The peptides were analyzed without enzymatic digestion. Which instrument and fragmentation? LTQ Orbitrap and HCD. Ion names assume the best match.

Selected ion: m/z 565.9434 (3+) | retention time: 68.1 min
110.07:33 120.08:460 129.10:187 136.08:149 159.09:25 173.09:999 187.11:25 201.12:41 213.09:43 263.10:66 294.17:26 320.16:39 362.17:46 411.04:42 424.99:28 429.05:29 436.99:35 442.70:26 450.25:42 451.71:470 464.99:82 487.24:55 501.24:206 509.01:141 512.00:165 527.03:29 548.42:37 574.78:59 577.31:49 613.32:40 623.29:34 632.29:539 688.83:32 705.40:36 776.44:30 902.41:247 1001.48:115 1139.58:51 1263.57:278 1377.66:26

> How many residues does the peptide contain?
15 residues in total.

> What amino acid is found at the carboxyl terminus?
G (glycine).

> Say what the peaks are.
imm. H 110.07
imm. F 120.08
imm. Y 136.08
y2+ 173.09
int(FD) 263.10
b2+ 294.17
y3+ 320.16
int(DVF) 362.17
b8-H2O++ 442.70
b4+ 450.25
b8++ 451.71
b9++ 501.24
b10++ 574.78
b5+ 613.32
b11-H2O++ 623.29
b11++ 632.29
b12++ 688.83
b8+ 902.41
b9+ 1001.48
b11+ 1263.57

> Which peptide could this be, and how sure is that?
1. HRGVYSSDVFDIFPG	99%

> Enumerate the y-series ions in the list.
y2 and y3.

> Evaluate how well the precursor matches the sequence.
Expected m/z 565.9424; deviation +1.8 ppm.

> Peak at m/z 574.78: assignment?
The ion at m/z 574.78 is b10++, corresponding to the first 10 residues (HRGVYSSDVF), charge 2+.

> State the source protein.
Ceruloplasmin (CP, P00450), residues 1007 to 1021.